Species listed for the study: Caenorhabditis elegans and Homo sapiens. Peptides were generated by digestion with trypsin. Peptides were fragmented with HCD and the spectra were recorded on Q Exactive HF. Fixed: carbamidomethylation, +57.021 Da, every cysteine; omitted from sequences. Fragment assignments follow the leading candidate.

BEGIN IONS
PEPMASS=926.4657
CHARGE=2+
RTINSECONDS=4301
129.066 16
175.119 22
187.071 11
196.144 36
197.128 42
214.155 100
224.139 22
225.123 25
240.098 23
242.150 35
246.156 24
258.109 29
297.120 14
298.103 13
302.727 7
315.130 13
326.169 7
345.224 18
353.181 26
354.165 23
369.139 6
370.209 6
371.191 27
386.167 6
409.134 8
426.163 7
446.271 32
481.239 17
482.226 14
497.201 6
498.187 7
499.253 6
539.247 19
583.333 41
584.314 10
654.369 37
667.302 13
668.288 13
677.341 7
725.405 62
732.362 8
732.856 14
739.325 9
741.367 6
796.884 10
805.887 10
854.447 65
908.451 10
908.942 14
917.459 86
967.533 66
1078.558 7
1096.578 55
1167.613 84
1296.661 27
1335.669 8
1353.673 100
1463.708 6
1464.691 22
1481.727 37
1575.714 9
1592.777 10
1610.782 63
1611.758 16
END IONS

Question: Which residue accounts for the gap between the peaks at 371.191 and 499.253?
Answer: For a gap of 128.062, the match is glutamine (Q), with residue mass 128.059.

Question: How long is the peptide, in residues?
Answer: 17 residues long.

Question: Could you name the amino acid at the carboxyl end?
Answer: Arginine, written R.

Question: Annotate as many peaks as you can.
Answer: 175.119 is y1, 246.156 is y2, 345.224 is y3, 446.271 is y4, 583.333 is y5, 654.369 is y6, 725.405 is y7, 854.447 is y8, 967.533 is y9, 1096.578 is y10, 1167.613 is y11, 584.314 is y11^2+, 1296.661 is y12, 1353.673 is y13, 677.341 is y13^2+, 1481.727 is y14, 741.367 is y14^2+, 1610.782 is y15, 805.887 is y15^2+, 242.150 is b2, 371.191 is b3, 499.253 is b4, 1078.558 is y10-H2O, 1335.669 is y13-H2O, 1463.708 is y14-H2O, 1464.691 is y14-NH3, 732.362 is y14-H2O^2+, 732.856 is y14-NH3^2+, 1592.777 is y15-H2O, 796.884 is y15-H2O^2+, 224.139 is b2-H2O, 225.123 is b2-NH3, 353.181 is b3-H2O, 354.165 is b3-NH3, 481.239 is b4-H2O, 482.226 is b4-NH3, 539.247 is b5-NH3, 667.302 is b6-H2O, 668.288 is b6-NH3, 739.325 is b7-NH3, 214.155 is a2, 917.459 is precursor-H2O^2+, 187.071 is internal GE, 240.098 is internal EQ-H2O, 258.109 is internal EQ, 297.120 is internal EQG-H2O, 315.130 is internal EQG, 386.167 is internal QGEA

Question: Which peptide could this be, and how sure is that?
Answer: QIEQGEAELEAAHTVAR
Estimated confidence: almost certain

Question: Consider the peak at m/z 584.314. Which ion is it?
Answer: What appears at m/z 584.314 is y11^2+, namely the last 11 residues (AELEAAHTVAR), charge 2+.

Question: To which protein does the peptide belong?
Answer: Vitellogenin-6 (vit-6, P18948, Caenorhabditis elegans), residues 360 to 376.